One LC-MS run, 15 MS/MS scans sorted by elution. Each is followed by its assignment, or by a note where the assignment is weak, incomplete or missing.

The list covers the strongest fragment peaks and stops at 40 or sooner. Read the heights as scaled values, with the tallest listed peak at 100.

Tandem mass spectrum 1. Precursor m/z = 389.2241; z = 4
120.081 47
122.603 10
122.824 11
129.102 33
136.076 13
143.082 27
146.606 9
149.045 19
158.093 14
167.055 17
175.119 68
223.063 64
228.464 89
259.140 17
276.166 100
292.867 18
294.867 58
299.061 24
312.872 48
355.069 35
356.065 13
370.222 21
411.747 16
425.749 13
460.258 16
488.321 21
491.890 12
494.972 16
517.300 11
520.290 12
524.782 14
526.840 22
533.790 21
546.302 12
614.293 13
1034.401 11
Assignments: y1 +R (175.119) | y2 +T (276.166) | y4 +VL (488.321) | b2 +AA (143.082) | b4 +AR (370.222) | b9(2+) (425.749) | b11(2+) +SE (533.790) | y1-17 (158.093) | y2-17 (259.140) | b10-18(2+) (460.258) | b11-18(2+) (524.782)
Sequences that fit:
1. AAARPKPSASEVLTR - high

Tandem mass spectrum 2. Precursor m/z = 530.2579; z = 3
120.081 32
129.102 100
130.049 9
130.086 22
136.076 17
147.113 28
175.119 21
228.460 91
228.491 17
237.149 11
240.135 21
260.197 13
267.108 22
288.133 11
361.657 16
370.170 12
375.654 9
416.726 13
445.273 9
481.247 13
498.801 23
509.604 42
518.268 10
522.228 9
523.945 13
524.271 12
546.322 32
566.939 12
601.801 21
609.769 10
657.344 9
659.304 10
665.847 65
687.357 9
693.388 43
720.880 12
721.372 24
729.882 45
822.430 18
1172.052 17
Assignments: y1 +K (147.113) | y2 +L (260.197) | y4 +GQ (445.273) | y5 +T (546.322) | y6 +F (693.388) | y7 +E (822.430) | b2 +HE (267.108) | b8(2+) (522.228) | y1-18 (129.102) | y1-17 (130.086) | b6-17(2+) (375.654) | imm. F (120.081)
Sequences that fit:
1. HEKENEEFTGQLK - very high

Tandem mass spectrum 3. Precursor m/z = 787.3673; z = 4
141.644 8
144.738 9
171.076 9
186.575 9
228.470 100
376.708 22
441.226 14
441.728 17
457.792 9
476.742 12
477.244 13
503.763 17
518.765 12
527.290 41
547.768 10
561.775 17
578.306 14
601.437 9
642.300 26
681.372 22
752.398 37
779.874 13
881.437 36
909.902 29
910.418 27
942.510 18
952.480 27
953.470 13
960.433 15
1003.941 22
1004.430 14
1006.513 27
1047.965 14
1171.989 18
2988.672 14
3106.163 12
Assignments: y5 (642.300) | y9 (1006.513) | y9(2+) (503.763) | y17(2+) (909.902) | y18(2+) +T (960.433) | y19(2+) +S (1003.941) | b5 (527.290) | b7 +PG (681.372) | b8 +A (752.398) | b8(2+) (376.708) | b9 +E (881.437) | b9(2+) (441.226) | b10 +A (952.480) | b10(2+) (476.742) | y5-64 (578.306) | y9-64 (942.510) | b11-17(2+) (518.765) | b12-18(2+) (561.775) | b10(2+)+i (477.244)
Sequences that fit:
1. ARVAEPGAEATSSTGEESGSEHPPAVPM[Oxidation]HNK - high

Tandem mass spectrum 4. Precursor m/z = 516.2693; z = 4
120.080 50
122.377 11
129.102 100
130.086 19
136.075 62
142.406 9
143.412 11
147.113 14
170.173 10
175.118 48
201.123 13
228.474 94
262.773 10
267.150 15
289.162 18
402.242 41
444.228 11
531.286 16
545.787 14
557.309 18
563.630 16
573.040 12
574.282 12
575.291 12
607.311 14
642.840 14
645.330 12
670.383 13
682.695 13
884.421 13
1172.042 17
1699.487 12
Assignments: y1 +R (175.118) | y2 +N (289.162) | y3 +L (402.242) | y4 +E (531.286) | b2 +LS (201.123) | b5 +RAE (557.309) | b6 +L (670.383) | imm. Y (136.075)
Sequences that fit:
1. LSRAELYKEPTNEELNR - high

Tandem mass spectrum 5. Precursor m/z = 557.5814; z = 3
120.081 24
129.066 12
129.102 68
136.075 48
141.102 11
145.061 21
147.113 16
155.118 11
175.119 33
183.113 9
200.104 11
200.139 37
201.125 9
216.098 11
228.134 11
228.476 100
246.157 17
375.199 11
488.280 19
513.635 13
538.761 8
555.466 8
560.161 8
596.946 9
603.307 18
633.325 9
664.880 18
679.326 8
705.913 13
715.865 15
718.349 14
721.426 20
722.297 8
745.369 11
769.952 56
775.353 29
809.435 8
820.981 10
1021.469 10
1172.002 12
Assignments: y1 +R (175.119) | y2 +A (246.157) | y3 +E (375.199) | y4 +L (488.280) | y5 +D (603.307) | y6 +D (718.349) | y7 +G (775.353) | y12(2+) (722.297) | b2 +NL (228.134) | a2 (200.139) | imm. Y (136.075)
Sequences that fit:
1. NLDKDM[Oxidation]YGDDLEAR - very high

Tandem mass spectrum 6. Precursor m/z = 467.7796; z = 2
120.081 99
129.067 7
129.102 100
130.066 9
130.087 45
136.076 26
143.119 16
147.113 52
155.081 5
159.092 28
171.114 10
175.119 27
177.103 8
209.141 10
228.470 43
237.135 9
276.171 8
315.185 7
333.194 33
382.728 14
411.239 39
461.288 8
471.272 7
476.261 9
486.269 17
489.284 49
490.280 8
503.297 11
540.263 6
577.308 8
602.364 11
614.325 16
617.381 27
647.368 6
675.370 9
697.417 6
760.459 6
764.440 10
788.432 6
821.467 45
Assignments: y1 +K (147.113) | y2 +W (333.194) | y4 +GV (489.284) | y5 +K (617.381) | y6 +F (764.440) | y6(2+) (382.728) | y7 +G (821.467) | y7(2+) (411.239) | b2 +LG (171.114) | b5 +FKG (503.297) | b6 +V (602.364) | y1-18 (129.102) | y1-17 (130.087) | y2-18 (315.185) | y4-18 (471.272) | b5-17 (486.269) | a2 (143.119) | int(FK) (276.171) | imm. F (120.081) | imm. W (159.092)
Sequences that fit:
1. LGFKGVWK - very high

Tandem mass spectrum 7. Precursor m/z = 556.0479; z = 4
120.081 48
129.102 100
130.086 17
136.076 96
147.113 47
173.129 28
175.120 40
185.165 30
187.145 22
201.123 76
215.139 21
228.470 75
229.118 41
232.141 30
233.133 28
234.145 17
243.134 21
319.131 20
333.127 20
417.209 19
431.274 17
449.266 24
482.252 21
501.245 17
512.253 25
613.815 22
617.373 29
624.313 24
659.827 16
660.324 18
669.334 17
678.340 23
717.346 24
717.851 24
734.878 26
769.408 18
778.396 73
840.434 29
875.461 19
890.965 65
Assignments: y1 +K (147.113) | y5 (617.373) | y14(2+) (840.434) | y15(2+) +T (890.965) | b2 +VE (229.118) | y1-18 (129.102) | y1-17 (130.086) | a2 (201.123) | imm. Y (136.076)
Sequences that fit:
1. VELVTGEEDEKVLYSQRVK - high

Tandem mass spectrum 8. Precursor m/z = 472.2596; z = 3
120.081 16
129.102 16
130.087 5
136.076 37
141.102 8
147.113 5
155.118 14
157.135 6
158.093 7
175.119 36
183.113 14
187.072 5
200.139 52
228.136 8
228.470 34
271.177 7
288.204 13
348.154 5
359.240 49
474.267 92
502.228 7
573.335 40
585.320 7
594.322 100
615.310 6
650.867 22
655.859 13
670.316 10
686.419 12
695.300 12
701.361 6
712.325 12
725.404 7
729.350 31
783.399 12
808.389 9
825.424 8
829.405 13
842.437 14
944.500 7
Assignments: y1 +R (175.119) | y2 +L (288.204) | y3 +A (359.240) | y4 +D (474.267) | y5 +V (573.335) | y6 +L (686.419) | y8 +EE (944.500) | y10(2+) +SR (594.322) | y11(2+) +L (650.867) | b2 +NL (228.136) | b6 (729.350) | b7 +L (842.437) | y1-17 (158.093) | y2-17 (271.177) | y10-18(2+) (585.320) | b6-17 (712.325) | a2 (200.139) | a6 (701.361) | int(DA) (187.072) | int(SREE) (502.228)
Sequences that fit:
1. NLSREELVDALR - very high

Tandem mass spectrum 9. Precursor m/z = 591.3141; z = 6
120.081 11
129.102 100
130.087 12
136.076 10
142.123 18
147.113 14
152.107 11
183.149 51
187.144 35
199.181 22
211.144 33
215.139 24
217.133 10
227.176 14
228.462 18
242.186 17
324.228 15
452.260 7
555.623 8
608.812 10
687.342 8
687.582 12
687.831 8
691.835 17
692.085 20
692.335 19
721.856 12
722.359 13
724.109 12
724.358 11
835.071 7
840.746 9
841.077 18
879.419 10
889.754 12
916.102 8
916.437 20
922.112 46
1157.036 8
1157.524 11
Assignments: y1 +K (147.113) | y4 +APH (452.260) | y10(2+) (608.812) | y12(2+) +PE (721.856) | y22(3+) (840.746) | y23(3+) +F (889.754) | y24(3+) +P (922.112) | y29(6+) (555.623) | b2 +LT (215.139) | y1-18 (129.102) | y1-17 (130.087) | a2 (187.144) | int(PLI) (324.228) | imm. F (120.081) | imm. Y (136.076) | y12(2+)+i (722.359) | y22(3+)+i (841.077)
Sequences that fit:
1. LTPLILKPFGNSISRYNGEPEHIERNDAPHK - high

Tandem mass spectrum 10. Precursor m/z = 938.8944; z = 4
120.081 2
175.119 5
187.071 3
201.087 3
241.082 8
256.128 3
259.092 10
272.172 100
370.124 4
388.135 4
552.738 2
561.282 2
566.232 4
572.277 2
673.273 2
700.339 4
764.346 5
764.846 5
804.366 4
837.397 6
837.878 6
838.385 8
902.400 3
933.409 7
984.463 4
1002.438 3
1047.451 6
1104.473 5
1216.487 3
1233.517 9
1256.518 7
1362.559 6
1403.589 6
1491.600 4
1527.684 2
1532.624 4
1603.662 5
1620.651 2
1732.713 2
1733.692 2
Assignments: y1 +R (175.119) | y2 +P (272.172) | y5 +QGD (572.277) | y6 +Q (700.339) | y7 +H (837.397) | y8 +F (984.463) | y13 (1527.684) | y13(2+) (764.346) | y14(2+) +F (837.878) | y15(2+) +E (902.400) | y17(2+) +EA (1002.438) | b5 (561.282) | b7 +EN (804.366) | b8 +E (933.409) | b9 +N (1047.451) | b10 +G (1104.473) | b10(2+) (552.738) | b11 +E (1233.517) | b12 +E (1362.559) | b13 +E (1491.600) | b14 +E (1620.651) | b3-18 (256.128) | b11-17 (1216.487) | b12-17(2+) (673.273) | int(GE) (187.071) | int(EA) (201.087) | int(EE-18) (241.082) | int(EE) (259.092) | int(EEE-18) (370.124) | int(EEE) (388.135) | imm. F (120.081) | y13(2+)+i (764.846) | y14(2+)+i (838.385)
Sequences that fit:
1. SSVMRENENGEEEEEEAEFGEEDLFHQQGDPR - very high

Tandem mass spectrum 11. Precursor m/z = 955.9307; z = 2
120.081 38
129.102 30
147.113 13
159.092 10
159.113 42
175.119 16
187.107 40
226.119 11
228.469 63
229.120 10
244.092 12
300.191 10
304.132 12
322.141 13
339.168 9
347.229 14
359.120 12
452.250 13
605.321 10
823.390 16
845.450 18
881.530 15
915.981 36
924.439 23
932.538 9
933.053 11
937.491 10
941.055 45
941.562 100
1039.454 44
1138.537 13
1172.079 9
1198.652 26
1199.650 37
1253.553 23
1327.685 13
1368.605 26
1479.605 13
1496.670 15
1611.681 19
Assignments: y1 +K (147.113) | y3 +SL (347.229) | y5 +EE (605.321) | y7 +SM (823.390) | y8 +T (924.439) | y9 +D (1039.454) | y10 +V (1138.537) | y11 +D (1253.553) | y12 +D (1368.605) | y13 +Q (1496.670) | y14 +D (1611.681) | b2 +SV (187.107) | b3 +L (300.191) | y1-18 (129.102) | y13-17 (1479.605) | a2 (159.113) | int(DQD) (359.120)
Sequences that fit:
1. SVLDQDDVDTSMEESLK - very high

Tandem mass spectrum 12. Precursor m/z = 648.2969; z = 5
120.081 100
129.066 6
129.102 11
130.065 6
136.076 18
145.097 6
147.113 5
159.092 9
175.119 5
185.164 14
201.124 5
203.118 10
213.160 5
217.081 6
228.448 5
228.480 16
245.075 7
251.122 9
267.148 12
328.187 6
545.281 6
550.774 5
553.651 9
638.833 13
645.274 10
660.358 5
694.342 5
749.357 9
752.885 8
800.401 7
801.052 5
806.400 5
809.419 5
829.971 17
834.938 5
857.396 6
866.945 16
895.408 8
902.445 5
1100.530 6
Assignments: y1 +K (147.113) | y4 +HFN (545.281) | y7 +LED (902.445) | y9 +PT (1100.530) | y9(2+) (550.774) | y22(3+) (895.408) | b2 +GA (129.066) | y1-18 (129.102) | y12-18(2+) (694.342) | imm. F (120.081) | imm. Y (136.076)
Sequences that fit:
1. GAFFMDEDEEVYKRDFSAPTLEDHFNK - low

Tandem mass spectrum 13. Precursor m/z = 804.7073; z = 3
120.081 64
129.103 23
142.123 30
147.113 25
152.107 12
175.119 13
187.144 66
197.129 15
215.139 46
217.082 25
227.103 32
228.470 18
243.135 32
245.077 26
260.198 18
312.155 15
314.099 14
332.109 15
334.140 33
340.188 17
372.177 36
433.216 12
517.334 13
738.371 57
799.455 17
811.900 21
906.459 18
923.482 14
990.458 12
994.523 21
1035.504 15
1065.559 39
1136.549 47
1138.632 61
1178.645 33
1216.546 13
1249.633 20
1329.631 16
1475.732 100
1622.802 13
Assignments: y1 +K (147.113) | y2 +I (260.198) | y4 +KE (517.334) | y7 +EME (906.459) | y8 +E (1035.504) | y9 +T (1136.549) | y10 +I (1249.633) | y12 +PE (1475.732) | y12(2+) (738.371) | y13 +F (1622.802) | y13(2+) (811.900) | b2 +LT (215.139) | y1-18 (129.103) | b2-18 (197.129) | b3-18 (312.155) | a2 (187.144) | int(TD) (217.082) | int(PE) (227.103) | int(EI) (243.135) | int(ED) (245.077) | int(DSE-18) (314.099) | int(DSE) (332.109) | int(PEI) (340.188) | imm. F (120.081)
Sequences that fit:
1. LTDSEDEFPEITEEMEKEIK - very high

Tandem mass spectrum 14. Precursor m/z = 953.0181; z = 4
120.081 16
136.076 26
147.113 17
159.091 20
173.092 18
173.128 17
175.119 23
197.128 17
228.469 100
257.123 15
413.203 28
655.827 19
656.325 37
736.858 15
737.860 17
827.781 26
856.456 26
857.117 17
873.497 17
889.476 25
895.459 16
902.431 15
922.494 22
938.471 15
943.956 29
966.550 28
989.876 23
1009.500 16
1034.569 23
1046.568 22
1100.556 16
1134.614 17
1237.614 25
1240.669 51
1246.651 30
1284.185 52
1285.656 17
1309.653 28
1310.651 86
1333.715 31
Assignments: y1 +R (175.119) | y19(2+) (1034.569) | y21(2+) +SI (1134.614) | y23(2+) +PD (1240.669) | y24(2+) +S (1284.185) | y24(3+) (856.456) | y25(2+) +V (1333.715) | y25(3+) (889.476) | y26(3+) +V (922.494) | b2 +TA (173.092) | b7-18 (656.325) | int(PDSI) (413.203)
Sequences that fit:
1. TATSLAEGLSLVVSPDSIHSVAPENEGRLVHIIGALR - low

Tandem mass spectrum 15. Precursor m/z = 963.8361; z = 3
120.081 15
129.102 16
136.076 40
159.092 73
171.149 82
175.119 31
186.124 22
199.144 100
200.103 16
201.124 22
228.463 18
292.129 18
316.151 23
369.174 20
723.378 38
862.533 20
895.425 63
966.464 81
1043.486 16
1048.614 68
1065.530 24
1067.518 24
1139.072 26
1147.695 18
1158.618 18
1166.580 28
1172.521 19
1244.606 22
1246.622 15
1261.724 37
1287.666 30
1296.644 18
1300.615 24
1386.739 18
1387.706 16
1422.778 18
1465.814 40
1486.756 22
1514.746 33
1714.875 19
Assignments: y9 (1043.486) | y10 +E (1172.521) | y11 +K (1300.615) | y13 +TI (1514.746) | y15 +TV (1714.875) | y20(2+) (1139.072) | y23(2+) +TDV (1296.644) | b2 +VV (199.144) | y1-18 (129.102) | a2 (171.149) | int(VTD) (316.151) | imm. F (120.081)
Sequences that fit:
1. VVVTDVTSNFLTVTIKESNTDQGFFK - high
Looks chimeric with: GLYQGFNVSVQGIIIYR, charge 2, m/z 964.03; its peaks: y1 (175.119) | b9 (966.464) | y9 (1048.614) | b10 (1065.530) | y11 (1261.724) | y13 (1465.814)

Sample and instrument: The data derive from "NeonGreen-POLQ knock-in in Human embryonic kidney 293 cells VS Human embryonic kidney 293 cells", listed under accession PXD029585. Organism(s): Homo sapiens. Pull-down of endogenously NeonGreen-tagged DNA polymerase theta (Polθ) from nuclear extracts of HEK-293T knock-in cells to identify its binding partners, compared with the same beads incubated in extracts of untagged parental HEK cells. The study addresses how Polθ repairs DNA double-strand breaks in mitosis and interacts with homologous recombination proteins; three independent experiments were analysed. Conditions of this sample: strain: HEK-293T; material: nuclear extract; extract: mNeonGreen-Trap immunoprecipitation. Protein cleavage by trypsin. Recorded with HCD fragmentation (instrument: Orbitrap Exploris 480).